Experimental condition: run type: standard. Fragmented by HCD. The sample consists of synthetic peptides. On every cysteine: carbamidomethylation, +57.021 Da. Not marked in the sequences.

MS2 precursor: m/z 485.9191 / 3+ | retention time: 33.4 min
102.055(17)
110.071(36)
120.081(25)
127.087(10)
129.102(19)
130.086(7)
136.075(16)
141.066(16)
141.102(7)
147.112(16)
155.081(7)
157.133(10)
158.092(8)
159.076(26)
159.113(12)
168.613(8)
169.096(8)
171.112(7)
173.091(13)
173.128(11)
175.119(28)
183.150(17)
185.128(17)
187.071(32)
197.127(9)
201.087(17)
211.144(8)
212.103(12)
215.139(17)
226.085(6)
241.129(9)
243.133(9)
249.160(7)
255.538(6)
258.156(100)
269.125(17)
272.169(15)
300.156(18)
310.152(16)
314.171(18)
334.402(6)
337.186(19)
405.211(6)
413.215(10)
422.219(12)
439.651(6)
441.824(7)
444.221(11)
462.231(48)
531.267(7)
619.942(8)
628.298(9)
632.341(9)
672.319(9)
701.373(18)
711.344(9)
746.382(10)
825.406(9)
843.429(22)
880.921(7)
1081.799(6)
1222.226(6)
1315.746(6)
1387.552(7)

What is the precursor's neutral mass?
1454.735 Da, found by subtracting 1.00728 from the m/z and multiplying the difference by 3.

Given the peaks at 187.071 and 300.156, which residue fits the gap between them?
For a gap of 113.085, the match is leucine or isoleucine (L/I), with residue mass 113.084.

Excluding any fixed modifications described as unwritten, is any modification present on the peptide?
No, nothing to report.

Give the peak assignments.
175.119 [y1], 405.211 [y3], 462.231 [y4], 632.341 [y6], 746.382 [y7], 843.429 [y8], 422.219 [y8 2+], 187.071 [b2], 300.156 [b3], 158.092 [y1-NH3], 258.156 [y2-H2O], 444.221 [y4-H2O], 413.215 [y8-H2O 2+], 159.076 [a2], 269.125 [int. PNG], 314.171 [int. ELA], 102.055 [imm. E]

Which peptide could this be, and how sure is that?
GELAELPNGLGETR
Est. probability: 99%
Competing matches: none

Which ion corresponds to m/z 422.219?
The ion y8 2+ gives the peak at m/z 422.219; it corresponds to the last 8 residues (PNGLGETR), charge 2+.

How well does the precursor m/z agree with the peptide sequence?
By calculation the m/z is 485.9195, which means an error of -0.7 ppm.

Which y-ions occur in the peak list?
y1, y3, y4, y6, y7 and y8.